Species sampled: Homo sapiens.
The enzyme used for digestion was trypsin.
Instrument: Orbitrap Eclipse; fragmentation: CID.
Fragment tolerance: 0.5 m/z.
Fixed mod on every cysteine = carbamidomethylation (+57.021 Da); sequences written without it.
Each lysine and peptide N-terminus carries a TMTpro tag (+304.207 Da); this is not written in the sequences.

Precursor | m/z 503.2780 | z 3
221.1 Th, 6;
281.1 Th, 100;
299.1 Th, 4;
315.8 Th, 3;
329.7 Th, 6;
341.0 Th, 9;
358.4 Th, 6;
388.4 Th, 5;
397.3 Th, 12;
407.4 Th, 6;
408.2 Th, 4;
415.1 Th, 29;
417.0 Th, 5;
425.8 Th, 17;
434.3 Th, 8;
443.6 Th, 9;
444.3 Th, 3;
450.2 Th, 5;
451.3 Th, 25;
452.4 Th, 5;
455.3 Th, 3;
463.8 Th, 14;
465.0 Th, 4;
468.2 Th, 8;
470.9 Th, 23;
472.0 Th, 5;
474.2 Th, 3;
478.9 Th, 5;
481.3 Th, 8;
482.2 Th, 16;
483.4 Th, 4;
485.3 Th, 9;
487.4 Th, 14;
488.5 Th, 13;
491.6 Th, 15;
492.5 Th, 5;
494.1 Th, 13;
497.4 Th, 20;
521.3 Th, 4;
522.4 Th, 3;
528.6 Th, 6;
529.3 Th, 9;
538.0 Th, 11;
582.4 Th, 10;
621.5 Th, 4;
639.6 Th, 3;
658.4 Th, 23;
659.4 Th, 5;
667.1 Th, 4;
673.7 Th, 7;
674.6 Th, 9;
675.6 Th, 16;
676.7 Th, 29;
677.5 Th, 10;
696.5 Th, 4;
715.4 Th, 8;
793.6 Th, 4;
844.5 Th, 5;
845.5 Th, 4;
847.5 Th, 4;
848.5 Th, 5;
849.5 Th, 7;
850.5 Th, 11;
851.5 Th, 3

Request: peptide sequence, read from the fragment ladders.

A neutral mass of 1506.812 Da follows from the precursor at m/z 503.2780 with charge 3+.

y series, read from the C-terminus, starting from water plus a proton (19.018):
y1 451.3: +432.3 = K(+304.21)
y2 582.4: +131.1 = M
y3 696.5: +114.1 = N
y4 793.6: +97.1 = P
y5 850.5: +56.9 = G
The gap from the last y ion to the whole peptide (MH+) is 657.3, which corresponds to a gap, not read here

b series from the N-terminal end, starting value H+ (1.007):
b2 521.3: +520.3 = a gap that may be D + T, or E + S, after taking off the terminal +304.21 (this step gives no order)
b3 658.4: +137.1 = H
b4 715.4: +57.0 = G

Reading, N- to C-terminus: {520.3}HGPNMK (unresolved stretches are given as masses).

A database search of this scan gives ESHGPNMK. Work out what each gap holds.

- (+304.21)-ES: calculated 520.282, observed 520.3
Whole peptide: calculated 1506.811 Da, measured 1506.812.

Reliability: 99%
Marked peaks:
358.4 b(4)++
397.3 y(4)++
425.8 y(5)++
451.3 y(1)+
452.4 y(1)+ isotope
463.8 b(6)++
494.1 y(6)++
497.4 p-H2O+++
521.3 b(2)+
538.0 y(7)++
582.4 y(2)+
658.4 b(3)+
659.4 b(3)+ isotope
696.5 y(3)+
715.4 b(4)+
793.6 y(4)+
850.5 y(5)+
851.5 y(5)+ isotope